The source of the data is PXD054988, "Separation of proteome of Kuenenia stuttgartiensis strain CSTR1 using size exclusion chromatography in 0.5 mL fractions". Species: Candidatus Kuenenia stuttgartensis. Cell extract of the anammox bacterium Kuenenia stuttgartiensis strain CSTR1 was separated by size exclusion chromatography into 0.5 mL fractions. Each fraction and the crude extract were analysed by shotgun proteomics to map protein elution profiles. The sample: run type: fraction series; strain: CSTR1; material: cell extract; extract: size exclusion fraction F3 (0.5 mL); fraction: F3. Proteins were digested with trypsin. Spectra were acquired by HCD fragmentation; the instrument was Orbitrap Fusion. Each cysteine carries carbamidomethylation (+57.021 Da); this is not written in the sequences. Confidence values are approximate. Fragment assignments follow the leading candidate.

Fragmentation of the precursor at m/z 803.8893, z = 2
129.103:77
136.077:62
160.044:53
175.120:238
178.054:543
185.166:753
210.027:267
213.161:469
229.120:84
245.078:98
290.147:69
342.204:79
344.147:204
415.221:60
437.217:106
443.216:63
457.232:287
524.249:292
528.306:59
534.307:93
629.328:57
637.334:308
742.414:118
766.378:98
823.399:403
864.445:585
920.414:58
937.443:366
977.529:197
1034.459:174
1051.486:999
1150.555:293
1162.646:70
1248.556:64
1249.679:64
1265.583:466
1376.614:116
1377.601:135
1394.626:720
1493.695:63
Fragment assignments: 175.120 (y1); 290.147 (y2); 437.217 (y3); 524.249 (y4); 637.334 (y5); 766.378 (y6); 823.399 (y7); 937.443 (y8); 1051.486 (y9); 1150.555 (y10); 1265.583 (y11); 1394.626 (y12); 1493.695 (y13); 213.161 (b2); 342.204 (b3); 457.232 (b4); 920.414 (y8-NH3); 1034.459 (y9-NH3); 1248.556 (y11-NH3); 1376.614 (y12-H2O); 1377.601 (y12-NH3); 185.166 (a2); 229.120 (internal VE); 245.078 (internal ED); 344.147 (internal VED); 443.216 (internal VEDV)
Rank 1: IVEDVNNGELSFDR, 99%
PTMs: none | Matched intensity: 75% | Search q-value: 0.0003 | Species: Kuenenia stuttgartiensis | Neutral mass: 1605.764 Da | Order taken from the database: none